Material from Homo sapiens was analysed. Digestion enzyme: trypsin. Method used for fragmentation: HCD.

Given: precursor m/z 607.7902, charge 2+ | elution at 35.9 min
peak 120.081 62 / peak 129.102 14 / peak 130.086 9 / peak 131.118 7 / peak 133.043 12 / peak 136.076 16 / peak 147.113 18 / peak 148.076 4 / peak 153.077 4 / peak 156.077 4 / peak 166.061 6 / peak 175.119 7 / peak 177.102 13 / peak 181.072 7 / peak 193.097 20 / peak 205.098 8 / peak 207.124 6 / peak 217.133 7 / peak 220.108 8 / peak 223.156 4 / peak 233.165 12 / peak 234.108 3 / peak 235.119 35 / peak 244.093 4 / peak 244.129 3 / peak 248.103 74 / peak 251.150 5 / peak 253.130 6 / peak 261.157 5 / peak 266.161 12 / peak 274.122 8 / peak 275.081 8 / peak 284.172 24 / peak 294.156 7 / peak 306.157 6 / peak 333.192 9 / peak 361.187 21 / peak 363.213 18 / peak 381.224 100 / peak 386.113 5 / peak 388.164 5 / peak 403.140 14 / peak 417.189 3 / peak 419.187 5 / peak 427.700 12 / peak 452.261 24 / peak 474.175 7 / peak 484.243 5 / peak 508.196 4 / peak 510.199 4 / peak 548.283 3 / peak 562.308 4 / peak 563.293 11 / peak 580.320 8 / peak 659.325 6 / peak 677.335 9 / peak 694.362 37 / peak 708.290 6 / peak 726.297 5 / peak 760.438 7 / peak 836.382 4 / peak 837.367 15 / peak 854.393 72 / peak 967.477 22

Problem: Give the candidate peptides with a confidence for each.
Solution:
* [Carbamyl]-GFLC[Carbamidomethyl]NQAPHK (0.99)

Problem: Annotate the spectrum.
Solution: 120.081: Imm-F; 129.102: y1-H2O; 130.086: y1-NH3; 133.043: Imm-C(cam); 147.113: y1; 207.124: internal PH-CO; 220.108: a2; 235.119: internal PH; 248.103: b2; 266.161: y2-H2O; 274.122: internal LC[Carbamidomethyl]; 275.081: internal C[Carbamidomethyl]N; 284.172: y2; 306.157: internal APH; 333.192: a3; 361.187: b3; 363.213: y3-H2O; 381.224: y3; 388.164: internal LC[Carbamidomethyl]N; 403.140: internal C[Carbamidomethyl]NQ; 419.187: y7-NH3++; 427.700: y7++; 452.261: y4; 474.175: internal C[Carbamidomethyl]NQA; 484.243: y8++; 563.293: y5-NH3; 580.320: y5; 677.335: y6-NH3; 694.362: y6; 837.367: y7-NH3; 854.393: y7; 967.477: y8